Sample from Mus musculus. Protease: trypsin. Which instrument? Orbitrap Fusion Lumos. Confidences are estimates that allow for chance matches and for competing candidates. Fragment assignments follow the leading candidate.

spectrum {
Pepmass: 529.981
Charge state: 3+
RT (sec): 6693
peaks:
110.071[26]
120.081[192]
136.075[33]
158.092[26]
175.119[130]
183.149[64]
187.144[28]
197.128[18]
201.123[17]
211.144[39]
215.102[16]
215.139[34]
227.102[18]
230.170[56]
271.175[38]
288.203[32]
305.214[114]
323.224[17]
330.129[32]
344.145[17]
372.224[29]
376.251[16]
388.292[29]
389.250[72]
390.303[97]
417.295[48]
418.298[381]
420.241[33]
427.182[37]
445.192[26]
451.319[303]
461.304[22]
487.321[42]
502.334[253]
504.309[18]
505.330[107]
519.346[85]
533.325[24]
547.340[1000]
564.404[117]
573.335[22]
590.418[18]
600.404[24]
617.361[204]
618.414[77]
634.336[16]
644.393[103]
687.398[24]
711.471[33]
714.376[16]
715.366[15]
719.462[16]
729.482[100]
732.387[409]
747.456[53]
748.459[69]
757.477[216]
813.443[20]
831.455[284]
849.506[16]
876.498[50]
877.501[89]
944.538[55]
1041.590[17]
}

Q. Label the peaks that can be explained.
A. 547.34 (b2); 732.39 (y6); 418.30 (b1); 831.46 (y7); 502.33 (y4); 757.48 (b4); 617.36 (y5); 175.12 (y1); 305.21 (tag ion); 644.39 (b3); 729.48 (a4); 390.30 (a1); 519.35 (a2); 389.25 (y3); 183.15 (internal-PL-CO); 944.54 (y8); 211.14 (internal-PL); 271.18 (y2-NH3); 215.14 (internal-LT); 330.13 (internal-VDD); 288.20 (y2); 372.22 (y3-NH3); 187.14 (internal-LT-CO); 158.09 (y1-NH3); 445.19 (internal-DDLT); 813.44 (y7-H2O); 197.13 (internal-LT-H2O); 227.10 (internal-EP); 1041.59 (y9); 344.15 (internal-DDL); 215.10 (internal-VD); 714.38 (y6-H2O); 715.37 (y6-NH3)

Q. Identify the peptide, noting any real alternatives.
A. (+304.21)-LEPLVDDLTLR
Assignment confidence: 99%

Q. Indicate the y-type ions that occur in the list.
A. y1, y2, y3, y4, y5, y6, y7, y8 and y9.

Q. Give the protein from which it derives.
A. Isoform 2 of Inhibitor of nuclear factor kappa-B kinase-interacting protein (Ikbip, Q9DBZ1-2), residues 291 to 301.

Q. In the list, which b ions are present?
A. b1, b2, b3 and b4.

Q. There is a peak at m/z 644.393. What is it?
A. The peak at m/z 644.393 is b3: the first 3 residues (LEP), charge 1+.